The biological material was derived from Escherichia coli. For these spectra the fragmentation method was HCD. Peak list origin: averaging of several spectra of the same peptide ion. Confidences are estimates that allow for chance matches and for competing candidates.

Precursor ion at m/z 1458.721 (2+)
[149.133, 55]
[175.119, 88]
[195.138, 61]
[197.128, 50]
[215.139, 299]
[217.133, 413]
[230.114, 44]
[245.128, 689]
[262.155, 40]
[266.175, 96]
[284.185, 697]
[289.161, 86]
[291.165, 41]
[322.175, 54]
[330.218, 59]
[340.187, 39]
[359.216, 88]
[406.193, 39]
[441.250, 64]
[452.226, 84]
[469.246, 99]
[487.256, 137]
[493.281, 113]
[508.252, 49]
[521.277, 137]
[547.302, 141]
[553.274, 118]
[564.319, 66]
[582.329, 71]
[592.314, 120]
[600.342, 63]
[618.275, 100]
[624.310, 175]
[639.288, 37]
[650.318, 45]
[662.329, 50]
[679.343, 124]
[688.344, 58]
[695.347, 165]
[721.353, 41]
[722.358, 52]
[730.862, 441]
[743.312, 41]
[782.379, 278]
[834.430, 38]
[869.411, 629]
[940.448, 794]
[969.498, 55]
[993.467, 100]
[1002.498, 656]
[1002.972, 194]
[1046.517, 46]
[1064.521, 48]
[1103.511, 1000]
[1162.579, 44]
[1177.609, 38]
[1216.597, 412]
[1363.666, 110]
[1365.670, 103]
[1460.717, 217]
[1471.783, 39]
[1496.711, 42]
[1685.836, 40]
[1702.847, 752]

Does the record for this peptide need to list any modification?
Yes, as follows: carbamidomethylation on C6.

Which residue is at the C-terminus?
R, arginine.

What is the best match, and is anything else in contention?
  ELLHYC[Carbamidomethyl]LEREIPFLYASSAATYGGR (0.99)

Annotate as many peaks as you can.
y1+: 175.12
a2+: 215.14
internal PF-CO: 217.13
internal SAA: 230.11
internal PF: 245.13
y3+: 289.16
internal EIP-H2O: 322.18
internal EIP: 340.19
y4+: 452.23
internal EIPF: 487.26
b4+: 493.28
internal PFLY: 521.28
y5+: 553.27
internal PFLYA: 592.31
y6+: 624.31
internal PFLYAS: 679.34
y7+: 695.35
y14++: 730.86
y8+: 782.38
y9+: 869.41
y10+: 940.45
y11+: 1103.51
y12+: 1216.60
y13+: 1363.67
y14+: 1460.72
y16+: 1702.85

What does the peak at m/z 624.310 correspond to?
At m/z 624.310 the ion is y6+, which denotes the last 6 residues (ATYGGR), charge 1+.

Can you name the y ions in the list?
y1, y3, y4, y5, y6, y7, y8, y9, y10, y11, y12, y13, y14 and y16.

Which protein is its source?
ADP-L-glycero-D-manno-heptose-6-epimerase (hldD, P67910), residues 99 to 123.